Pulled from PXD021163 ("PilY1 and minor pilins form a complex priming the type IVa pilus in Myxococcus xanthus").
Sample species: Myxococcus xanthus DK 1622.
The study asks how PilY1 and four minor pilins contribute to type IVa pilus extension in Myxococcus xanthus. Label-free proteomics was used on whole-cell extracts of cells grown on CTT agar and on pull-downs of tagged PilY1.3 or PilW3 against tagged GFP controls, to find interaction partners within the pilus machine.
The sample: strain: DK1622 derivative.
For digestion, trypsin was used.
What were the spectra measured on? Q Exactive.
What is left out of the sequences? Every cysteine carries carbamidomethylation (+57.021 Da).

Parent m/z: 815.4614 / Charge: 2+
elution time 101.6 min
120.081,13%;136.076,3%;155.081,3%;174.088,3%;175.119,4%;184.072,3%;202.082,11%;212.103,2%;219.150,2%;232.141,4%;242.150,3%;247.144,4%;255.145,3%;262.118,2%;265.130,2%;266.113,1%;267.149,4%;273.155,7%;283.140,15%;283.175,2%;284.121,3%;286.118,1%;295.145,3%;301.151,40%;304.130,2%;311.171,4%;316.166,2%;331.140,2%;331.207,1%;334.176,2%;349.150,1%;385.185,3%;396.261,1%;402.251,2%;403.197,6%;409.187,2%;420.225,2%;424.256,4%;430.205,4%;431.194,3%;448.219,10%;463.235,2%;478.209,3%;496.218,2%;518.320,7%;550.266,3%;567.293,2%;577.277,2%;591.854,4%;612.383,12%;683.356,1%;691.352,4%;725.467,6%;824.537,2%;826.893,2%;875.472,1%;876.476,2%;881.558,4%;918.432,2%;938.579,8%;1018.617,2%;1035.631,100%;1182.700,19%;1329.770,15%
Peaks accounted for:
y1	175.119
y2	232.141
y3	331.207
y4	402.251
y6	612.383
y7	725.467
y8	824.537
y9	881.558
y10	938.579
y11	1035.631
y11(2+)	518.320
y12	1182.700
y12(2+)	591.854
y13	1329.770
b2	202.082
b3	301.151
b4	448.219
b2-H2O	184.072
b3-H2O	283.140
b3-NH3	284.121
b4-H2O	430.205
b4-NH3	431.194
b5-H2O	577.277
a2	174.088
a3	273.155
a4	420.225
internal-PG	155.081
internal-PGG	212.103
internal-VF-CO	219.150
internal-VF	247.144
internal-FF-CO	267.149
internal-FF	295.145
internal-PGGV	311.171
internal-SVF-H2O	316.166
internal-SVF	334.176
internal-PGGVL	424.256
imm(F)	120.081
Leading candidate: NSVFFPGGVLPLAVGR, 99%
Modifications: none
Molecular formula: C77H120N20O19
Bonds covered: 13 of 15
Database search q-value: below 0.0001
Observed mass: 1628.908 Da